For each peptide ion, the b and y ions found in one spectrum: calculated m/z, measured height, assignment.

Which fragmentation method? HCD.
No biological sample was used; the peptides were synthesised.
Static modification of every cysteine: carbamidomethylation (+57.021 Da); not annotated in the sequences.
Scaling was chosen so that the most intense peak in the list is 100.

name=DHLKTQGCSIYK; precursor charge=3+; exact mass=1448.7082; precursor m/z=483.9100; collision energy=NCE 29
#mz | Intensity | annotation
147.113 | 59 | y1
253.093 | 95 | b2
310.176 | 38 | y2
366.177 | 22 | b3
470.719 | 13 | b8++
514.235 | 51 | b9++
542.776 | 29 | y9++
570.777 | 16 | b10++
599.318 | 100 | y10++
670.323 | 16 | y5
727.344 | 42 | y6
956.451 | 18 | y8

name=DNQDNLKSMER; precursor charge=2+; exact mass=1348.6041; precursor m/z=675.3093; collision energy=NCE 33
#mz | Intensity | annotation
175.119 | 51 | y1
230.077 | 27 | b2
304.162 | 11 | y2
358.136 | 14 | b3
435.202 | 19 | y3
439.232 | 10 | y7++
473.163 | 9 | b4
496.745 | 18 | y8++
522.234 | 100 | y4
560.774 | 19 | y9++
587.206 | 5 | b5
617.796 | 27 | y10++
650.329 | 56 | y5
700.290 | 10 | b6
763.413 | 32 | y6
877.456 | 35 | y7
992.483 | 48 | y8
1120.542 | 14 | y9
1175.500 | 3 | b10

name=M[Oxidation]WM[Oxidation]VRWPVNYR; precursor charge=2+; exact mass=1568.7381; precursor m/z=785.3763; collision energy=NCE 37
#mz | Intensity | annotation
175.119 | 97 | y1
334.122 | 7 | b2
338.182 | 13 | y2
452.225 | 7 | y3
481.157 | 5 | b3
545.301 | 20 | y8++
648.346 | 100 | y5
834.426 | 81 | y6
990.527 | 9 | y7

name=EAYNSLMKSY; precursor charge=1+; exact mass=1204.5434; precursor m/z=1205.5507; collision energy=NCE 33
#mz | Intensity | annotation
201.087 | 24 | b2
269.113 | 6 | y2
364.150 | 29 | b3
397.208 | 100 | y3
478.193 | 23 | b4
528.249 | 65 | y4
565.225 | 90 | b5
641.333 | 21 | y5
678.309 | 57 | b6
728.365 | 24 | y6
809.350 | 22 | b7
842.408 | 20 | y7
937.445 | 12 | b8
1005.471 | 16 | y8
1024.477 | 76 | b9
1076.508 | 6 | y9

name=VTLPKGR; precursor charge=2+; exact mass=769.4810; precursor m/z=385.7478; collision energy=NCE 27
#mz | Intensity | annotation
175.119 | 2 | y1
201.123 | 19 | b2
229.148 | 19 | y4++
232.140 | 2 | y2
285.690 | 24 | y5++
314.207 | 1 | b3
336.214 | 16 | y6++
360.235 | 4 | y3
457.288 | 100 | y4
570.372 | 32 | y5
671.420 | 22 | y6

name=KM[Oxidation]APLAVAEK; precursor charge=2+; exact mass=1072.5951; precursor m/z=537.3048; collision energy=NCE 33
#mz | Intensity | annotation
147.113 | 46 | y1
259.153 | 2 | y5++
276.155 | 18 | y2
314.678 | 4 | b6++
347.193 | 46 | y3
364.212 | 11 | b7++
364.221 | 11 | y7++
444.228 | 2 | b4
446.261 | 22 | y4
517.298 | 21 | y5
557.312 | 7 | b5
628.349 | 35 | b6
630.382 | 6 | y6
727.435 | 100 | y7
798.454 | 97 | b8
798.472 | 97 | y8
927.497 | 8 | b9
945.507 | 33 | y9